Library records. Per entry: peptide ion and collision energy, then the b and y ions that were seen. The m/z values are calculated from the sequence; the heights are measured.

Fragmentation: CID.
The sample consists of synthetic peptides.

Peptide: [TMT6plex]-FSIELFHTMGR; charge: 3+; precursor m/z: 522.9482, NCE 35
175.119	3	y1
232.140	4	y2
301.147	42	y5++
363.181	18	y3
374.682	12	y6++
377.239	5	b1
431.224	26	y7++
464.271	100	b2
495.745	11	y8++
552.308	28	b7++
577.355	16	b3
595.803	7	y10++
601.287	77	y5
602.832	36	b8++
668.352	1	b9++
696.863	7	b10++
706.397	86	b4
748.356	27	y6
819.481	69	b5
861.440	6	y7
966.550	46	b6

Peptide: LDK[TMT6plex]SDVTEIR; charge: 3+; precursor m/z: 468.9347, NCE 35
175.119	6	y1
229.118	17	b2
259.650	1	y4++
288.203	20	y2
293.692	20	b3++
309.184	4	y5++
337.208	7	b4++
366.698	2	y6++
394.721	58	b5++
410.214	3	y7++
417.246	17	y3
444.255	43	b6++
494.779	5	b7++
518.293	100	y4
559.301	13	b8++
586.376	12	b3
588.843	56	y8++
615.843	9	b9++
617.362	73	y5
646.356	22	y9++
673.408	2	b4
732.389	20	y6
788.435	6	b5
819.421	10	y7

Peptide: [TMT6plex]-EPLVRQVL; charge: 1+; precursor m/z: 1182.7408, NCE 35
359.229	2	y3
515.330	1	y4
569.350	4	b3
614.398	1	y5
668.418	7	b4
824.519	100	b5
952.578	6	b6
1051.646	12	b7

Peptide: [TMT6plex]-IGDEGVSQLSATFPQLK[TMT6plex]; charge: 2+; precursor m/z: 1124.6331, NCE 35
343.254	4	b1
376.276	13	y1
400.276	3	b2
489.360	11	y2
515.303	42	b3
617.418	4	y3
644.345	14	b4
701.367	12	b5
714.471	100	y4
800.435	22	b6
861.540	28	y5
867.485	1	y14++
887.467	9	b7
962.587	25	y6
1015.526	25	b8
1033.624	15	y7
1128.610	6	b9
1215.642	13	b10
1233.740	13	y9
1286.679	14	b11
1361.799	6	y10
1387.727	17	b12
1448.831	17	y11
1534.795	23	b13
1547.899	1	y12
1604.921	8	y13
1733.964	17	y14
1759.906	5	b15
1872.990	8	b16
1906.012	6	y16

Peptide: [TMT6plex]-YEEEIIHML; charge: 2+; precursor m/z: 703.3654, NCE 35
263.142	1	y2
400.201	11	y3
513.285	2	y4
522.276	1	b2
572.298	100	b7++
626.369	2	y5
637.818	32	b8++
651.319	2	b3
780.361	9	b4
893.445	21	b5
1006.529	59	b6
1143.588	3	b7

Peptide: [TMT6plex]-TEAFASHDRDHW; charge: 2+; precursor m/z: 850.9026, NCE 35
331.218	3	b1
342.156	6	y2
457.183	2	y3
460.260	14	b2
531.298	9	b3
544.764	1	b8++
613.284	34	y4
622.815	5	b9++
678.366	15	b4
680.328	100	b10++
685.797	2	y11++
728.311	6	y5
748.858	56	b11++
749.403	49	b5
836.435	7	b6
865.370	4	y6
952.402	9	y7
973.494	3	b7
1023.439	9	y8
1088.521	39	b8
1170.508	8	y9
1241.545	13	y10
1244.622	3	b9
1359.649	16	b10
1370.587	5	y11

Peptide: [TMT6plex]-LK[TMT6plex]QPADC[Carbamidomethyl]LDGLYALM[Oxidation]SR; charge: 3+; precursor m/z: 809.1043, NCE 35
414.789	23	b3++
498.834	15	b5++
556.347	100	b6++
636.363	15	b7++
692.905	23	b8++
750.418	69	b9++
750.845	69	y13++
756.371	15	y6
778.929	31	b10++
799.371	8	y14++
828.571	8	b3
835.471	23	b11++
863.400	8	y15++
917.003	8	b12++
926.476	31	y8
952.521	23	b13++
1009.063	8	b14++
1041.503	15	y9
1314.618	23	y11

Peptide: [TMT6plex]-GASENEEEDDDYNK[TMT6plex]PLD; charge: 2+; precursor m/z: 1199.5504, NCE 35
358.229	3	b2
445.261	2	b3
574.303	7	b4
662.317	1	y9++
688.346	6	b5
701.440	9	y4
726.838	2	y10++
791.359	1	y11++
815.482	7	y5
817.389	15	b6
855.881	1	y12++
946.432	24	b7
977.424	3	y14++
978.546	49	y6
1020.940	3	y15++
1027.963	89	b14++
1056.458	2	y16++
1075.474	22	b8
1076.490	13	b15++
1093.573	55	y7
1133.032	100	b16++
1190.501	40	b9
1208.600	23	y8
1305.528	55	b10
1323.627	13	y9
1420.555	69	b11
1452.669	8	y10
1581.712	5	y11
1583.618	8	b12
1697.661	15	b13
1710.754	6	y12
1824.797	9	y13

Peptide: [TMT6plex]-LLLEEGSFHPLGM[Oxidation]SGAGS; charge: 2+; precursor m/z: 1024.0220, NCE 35
343.254	25	b1
378.162	1	y5
456.338	10	b2
465.211	2	y10++
525.197	1	y6
569.422	6	b3
582.219	7	y7
610.772	1	y13++
628.348	10	b9++
675.293	2	y14++
676.874	6	b10++
695.303	2	y8
698.465	16	b4
733.416	15	b11++
761.927	36	b12++
792.356	58	y9
827.508	20	b5
835.445	22	b13++
852.898	2	y17++
878.961	9	b14++
884.529	14	b6
907.471	29	b15++
929.415	16	y10
942.990	26	b16++
971.561	44	b7
1076.483	5	y11
1118.630	22	b8
1163.515	2	y12
1220.536	10	y13
1255.688	100	b9
1349.579	6	y14
1352.741	2	b10
1465.825	13	b11
1478.622	5	y15
1522.847	3	b12
1591.706	3	y16
1704.790	2	y17

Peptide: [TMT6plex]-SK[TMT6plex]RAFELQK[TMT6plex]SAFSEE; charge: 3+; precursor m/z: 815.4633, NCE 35
415.784	6	b3++
451.303	4	b4++
511.203	8	y4
524.837	6	b5++
577.798	2	y8++
589.358	29	b6++
634.340	6	y9++
645.900	56	b7++
674.460	6	b2
698.862	4	y10++
709.930	29	b8++
772.396	100	y11++
830.561	4	b3
885.965	4	y13++
888.559	15	b9++
901.598	2	b4
932.075	10	b10++
967.593	6	b11++
1026.531	12	y7
1041.127	15	b12++
1048.667	4	b5
1064.594	4	y14++
1084.643	2	b13++
1149.165	4	b14++
1154.589	6	y8
1177.709	6	b6
1267.673	19	y9
1290.793	4	b7
1396.716	4	y10
1614.821	4	y12

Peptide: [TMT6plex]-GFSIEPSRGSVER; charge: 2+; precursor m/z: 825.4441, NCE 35
287.192	3	b1
434.260	7	b2
444.238	3	y8++
490.262	2	y4
521.292	12	b3
547.283	20	y5
552.306	3	b8++
608.818	2	y11++
624.333	5	b10++
634.376	12	b4
673.867	5	b11++
682.352	7	y12++
703.385	3	y6
738.388	97	b12++
763.419	100	b5
790.417	7	y7
860.472	2	b6
887.469	49	y8
947.504	3	b7
1016.512	3	y9
1103.605	10	b8
1129.596	2	y10
1160.626	2	b9
1216.628	5	y11
1247.658	3	b10
1346.727	5	b11
1363.696	2	y12
1475.769	64	b12

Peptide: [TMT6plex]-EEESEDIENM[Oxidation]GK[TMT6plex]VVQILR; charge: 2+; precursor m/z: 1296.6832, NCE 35
401.287	2	y3
488.255	6	b2
529.346	7	y4
617.298	9	b3
628.414	8	y5
704.330	5	b4
727.482	7	y6
766.445	2	y11++
822.987	12	y12++
833.373	16	b5
880.501	4	y13++
945.022	2	y14++
948.400	100	b6
982.980	1	b13++
988.538	10	y15++
1032.514	3	b14++
1053.059	9	y16++
1061.484	15	b7
1084.740	4	y7
1096.543	4	b15++
1117.580	10	y17++
1141.762	16	y8
1153.085	6	b16++
1190.526	41	b8
1209.627	11	b17++
1288.797	2	y9
1304.569	8	b9
1402.840	26	y10
1451.604	6	b10
1508.626	1	b11
1531.883	12	y11
1644.967	53	y12
1759.994	11	y13
1865.884	7	b12
1889.036	2	y14
1964.952	7	b13
1976.068	8	y15

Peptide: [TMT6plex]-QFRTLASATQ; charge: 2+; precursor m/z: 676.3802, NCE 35
248.124	12	y2
319.161	1	y3
358.229	10	b1
406.193	1	y4
424.235	6	y8++
438.269	6	b5++
473.787	17	b6++
477.230	3	y5
505.297	5	b2
517.303	34	b7++
552.822	53	b8++
590.314	4	y6
603.346	100	b9++
661.398	7	b3
762.446	3	b4
847.463	9	y8
875.530	9	b5
946.567	17	b6
994.532	19	y9
1033.599	12	b7
1104.636	23	b8
1205.684	17	b9

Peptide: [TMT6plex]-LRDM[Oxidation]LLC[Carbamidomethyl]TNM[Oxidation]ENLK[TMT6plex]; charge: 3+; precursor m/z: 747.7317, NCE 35
307.695	67	b3++
376.276	67	y1
489.360	33	y2
603.403	67	y3
681.857	33	b9++
732.445	100	y4
819.896	33	b11++
933.460	33	b13++